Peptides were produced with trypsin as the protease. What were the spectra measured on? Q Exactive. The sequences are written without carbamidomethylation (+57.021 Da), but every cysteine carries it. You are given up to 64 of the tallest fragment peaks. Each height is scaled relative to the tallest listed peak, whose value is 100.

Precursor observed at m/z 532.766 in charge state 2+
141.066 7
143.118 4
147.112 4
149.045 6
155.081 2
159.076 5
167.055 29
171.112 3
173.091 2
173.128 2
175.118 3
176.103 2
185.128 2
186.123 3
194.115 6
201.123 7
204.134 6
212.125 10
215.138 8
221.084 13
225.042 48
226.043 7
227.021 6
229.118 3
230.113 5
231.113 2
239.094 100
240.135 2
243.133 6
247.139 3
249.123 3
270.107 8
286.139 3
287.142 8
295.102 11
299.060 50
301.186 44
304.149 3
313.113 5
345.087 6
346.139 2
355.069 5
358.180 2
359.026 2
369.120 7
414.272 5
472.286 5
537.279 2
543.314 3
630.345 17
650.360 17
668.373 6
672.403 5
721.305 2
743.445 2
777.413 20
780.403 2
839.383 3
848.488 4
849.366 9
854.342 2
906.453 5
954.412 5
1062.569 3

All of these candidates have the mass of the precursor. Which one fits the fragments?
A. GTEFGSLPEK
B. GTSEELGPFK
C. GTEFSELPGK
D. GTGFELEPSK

Option C, GTEFSELPGK. The b and y ion matches total 5 for A, 3 for B, 9 for C and 3 for D.

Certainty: confident, 99%
Assignments: b2-H2O 141.07, y1 147.11, b2 159.08, y2-H2O 186.12, y2 204.13, b3-H2O 270.11, y3 301.19, y4 414.27, y5 543.31, y6 630.35, y7 777.41, y8 906.45